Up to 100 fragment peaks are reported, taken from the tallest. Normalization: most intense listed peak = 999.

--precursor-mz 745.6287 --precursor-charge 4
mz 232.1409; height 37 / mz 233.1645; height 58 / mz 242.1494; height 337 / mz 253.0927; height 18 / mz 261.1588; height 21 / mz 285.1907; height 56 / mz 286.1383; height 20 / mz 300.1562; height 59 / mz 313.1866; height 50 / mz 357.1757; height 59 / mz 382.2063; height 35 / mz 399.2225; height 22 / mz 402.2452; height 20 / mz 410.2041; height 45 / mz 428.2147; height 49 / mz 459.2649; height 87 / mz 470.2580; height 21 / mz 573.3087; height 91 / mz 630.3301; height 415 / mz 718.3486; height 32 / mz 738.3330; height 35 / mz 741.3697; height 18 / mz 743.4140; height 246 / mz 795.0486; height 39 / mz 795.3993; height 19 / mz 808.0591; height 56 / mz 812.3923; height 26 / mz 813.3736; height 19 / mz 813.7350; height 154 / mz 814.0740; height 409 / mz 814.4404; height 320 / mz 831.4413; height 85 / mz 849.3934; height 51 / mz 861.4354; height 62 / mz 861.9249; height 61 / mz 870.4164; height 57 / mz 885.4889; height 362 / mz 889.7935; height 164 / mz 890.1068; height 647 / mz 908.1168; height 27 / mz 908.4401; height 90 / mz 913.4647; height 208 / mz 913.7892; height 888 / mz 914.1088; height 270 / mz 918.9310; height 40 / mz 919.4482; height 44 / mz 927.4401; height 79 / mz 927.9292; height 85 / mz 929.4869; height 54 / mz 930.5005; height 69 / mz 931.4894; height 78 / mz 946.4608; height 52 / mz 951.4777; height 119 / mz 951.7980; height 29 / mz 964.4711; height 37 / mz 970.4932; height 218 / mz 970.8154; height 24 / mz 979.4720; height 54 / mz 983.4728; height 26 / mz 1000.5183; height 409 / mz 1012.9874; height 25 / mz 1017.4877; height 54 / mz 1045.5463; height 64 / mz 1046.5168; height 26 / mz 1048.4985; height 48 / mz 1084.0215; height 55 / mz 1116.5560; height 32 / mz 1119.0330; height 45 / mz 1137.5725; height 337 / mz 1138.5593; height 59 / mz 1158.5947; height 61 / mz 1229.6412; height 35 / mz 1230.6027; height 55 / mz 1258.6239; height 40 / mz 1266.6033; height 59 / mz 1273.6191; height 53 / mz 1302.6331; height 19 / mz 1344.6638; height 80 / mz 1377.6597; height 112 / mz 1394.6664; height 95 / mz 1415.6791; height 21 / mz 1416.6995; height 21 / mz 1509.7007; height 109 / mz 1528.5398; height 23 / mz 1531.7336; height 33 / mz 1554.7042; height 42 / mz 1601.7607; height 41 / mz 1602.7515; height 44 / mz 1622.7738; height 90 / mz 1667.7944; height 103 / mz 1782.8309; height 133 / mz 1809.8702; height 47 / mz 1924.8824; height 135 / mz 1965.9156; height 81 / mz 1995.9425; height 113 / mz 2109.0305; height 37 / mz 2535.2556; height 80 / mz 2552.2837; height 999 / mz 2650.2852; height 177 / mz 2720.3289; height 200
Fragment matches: 232.1409 is y2 +GR, 402.2452 is y4 +GL, 459.2649 is y5 +G, 573.3087 is y6 +N, 630.3301 is y7 +G, 743.4140 is y8 +L, 814.4404 is y9 +A, 885.4889 is y10 +A, 1000.5183 is y11 +D, 1137.5725 is y12 +H, 1266.6033 is y13 +E, 1394.6664 is y14 +Q, 1509.7007 is y15 +D, 1622.7738 is y16 +I, 861.4354 is y17^2 +V, 918.9310 is y18^2 +D, 1965.9156 is y19 +E, 983.4728 is y19^2, 813.7350 is y23^3, 2552.2837 is y24 +L, 913.4647 is y26^3 +AD, 242.1494 is b3 +AGL, 313.1866 is b4 +A, 428.2147 is b5 +D, 1258.6239 is b12, 1119.0330 is b21^2, 399.2225 is y9-17^2, 1377.6597 is y14-17, 2535.2556 is y24-17, 2650.2852 is y25-17, 2720.3289 is y26-18, 410.2041 is b5-18, 285.1907 is a4, 741.3697 is precursor-17^4, 253.0927 is internal HD, 286.1383 is internal DLG, 300.1562 is internal LAD, 357.1757 is internal IDQ, 814.0740 is y23^3+i
Suggested sequence: AGLADLGFRIEDVIDQEHDAALGNGGLGR [0.99]
Mods: none; Monoisotopic mass: 2978.4846 Da; Precursor error: +0.4 ppm; Matched intensity: 54%; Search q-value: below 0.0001; Species: Sordaria macrospora

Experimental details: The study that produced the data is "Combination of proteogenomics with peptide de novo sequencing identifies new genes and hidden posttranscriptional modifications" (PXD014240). The material is from Sordaria macrospora. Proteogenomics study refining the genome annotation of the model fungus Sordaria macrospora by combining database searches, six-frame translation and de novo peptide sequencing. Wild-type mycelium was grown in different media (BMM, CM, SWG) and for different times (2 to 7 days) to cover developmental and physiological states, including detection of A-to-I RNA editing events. Cleavage enzyme: trypsin.